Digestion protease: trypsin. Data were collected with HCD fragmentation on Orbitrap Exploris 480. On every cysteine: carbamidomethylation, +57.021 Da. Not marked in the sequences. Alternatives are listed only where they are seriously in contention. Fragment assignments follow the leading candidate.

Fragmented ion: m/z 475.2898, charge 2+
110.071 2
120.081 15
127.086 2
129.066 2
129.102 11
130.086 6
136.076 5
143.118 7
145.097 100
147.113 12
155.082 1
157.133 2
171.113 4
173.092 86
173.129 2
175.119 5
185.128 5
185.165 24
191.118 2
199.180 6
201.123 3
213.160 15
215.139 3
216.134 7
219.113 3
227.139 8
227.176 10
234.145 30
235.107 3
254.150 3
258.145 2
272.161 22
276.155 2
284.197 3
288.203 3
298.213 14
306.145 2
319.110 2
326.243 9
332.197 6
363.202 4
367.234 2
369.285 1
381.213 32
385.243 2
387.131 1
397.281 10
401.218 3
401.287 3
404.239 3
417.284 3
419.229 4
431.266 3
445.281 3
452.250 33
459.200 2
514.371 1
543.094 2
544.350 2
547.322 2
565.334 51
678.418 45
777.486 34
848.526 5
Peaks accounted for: 147.113 y1 +K, 234.145 y2 +S, 381.213 y3 +F, 452.250 y4 +A, 565.334 y5 +L, 678.418 y6 +I, 777.486 y7 +V, 848.526 y8 +A, 173.092 b2 +TA, 272.161 b3 +V, 385.243 b4 +I, 129.102 y1-H2O, 130.086 y1-NH3, 216.134 y2-H2O, 363.202 y3-H2O, 547.322 y5-H2O, 155.082 b2-H2O, 254.150 b3-H2O, 367.234 b4-H2O, 145.097 a2, 143.118 internal-AV-CO, 157.133 internal-LA-CO, 171.113 internal-AV, 185.128 internal-LA, 185.165 internal-VI-CO, 191.118 internal-AF-CO, 199.180 internal-IL-CO, 213.160 internal-VI, 219.113 internal-AF, 227.176 internal-IL, 235.107 internal-FS, 284.197 internal-AVI, 298.213 internal-ILA, 306.145 internal-AFS, 326.243 internal-VIL, 332.197 internal-LAF, 397.281 internal-AVIL, 419.229 internal-LAFS, 445.281 internal-ILAF, 120.081 F immonium
Top candidate: TAVILAFSK
Probability correct: 0.99
Elemental formula: C45H76N10O12
Precursor error: +0.7 ppm
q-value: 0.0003
Precursor neutral mass: 948.565 Da
Stretches of unproven order: none